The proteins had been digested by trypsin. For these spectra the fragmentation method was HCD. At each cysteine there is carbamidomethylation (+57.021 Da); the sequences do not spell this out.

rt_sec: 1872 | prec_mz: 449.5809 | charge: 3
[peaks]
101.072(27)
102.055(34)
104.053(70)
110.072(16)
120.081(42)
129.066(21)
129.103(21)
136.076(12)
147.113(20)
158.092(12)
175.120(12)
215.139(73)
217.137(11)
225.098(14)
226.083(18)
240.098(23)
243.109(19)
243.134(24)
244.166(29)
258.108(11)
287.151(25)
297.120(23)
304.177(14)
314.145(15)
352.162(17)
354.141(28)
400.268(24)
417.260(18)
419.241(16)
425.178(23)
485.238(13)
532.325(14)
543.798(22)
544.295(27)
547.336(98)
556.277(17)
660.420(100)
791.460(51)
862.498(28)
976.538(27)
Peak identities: 147.113 (y1) | 244.166 (y2) | 400.268 (y3) | 547.336 (y4) | 660.420 (y5) | 791.460 (y6) | 862.498 (y7) | 976.538 (y8) | 243.134 (b2) | 485.238 (b4) | 556.277 (b5) | 129.103 (y1-H2O) | 544.295 (y9-NH3^2) | 215.139 (a2) | 240.098 (EQ-H2O internal) | 243.109 (QN internal) | 258.108 (EQ internal) | 304.177 (FR internal) | 314.145 (QNA internal) | 417.260 (LFR internal) | 101.072 (imm. Q) | 102.055 (imm. E) | 104.053 (imm. M) | 120.081 (imm. F)
Best hit: LEQNAMLFRPK
Confidence in the match: 99%
Other candidates: n/a
Mods: none
Molecular formula: C60H99N17O16S
Theoretical neutral mass: 1345.7176 Da
Intensity explained: 74%
Order not fixed by the main ion series: L1-E2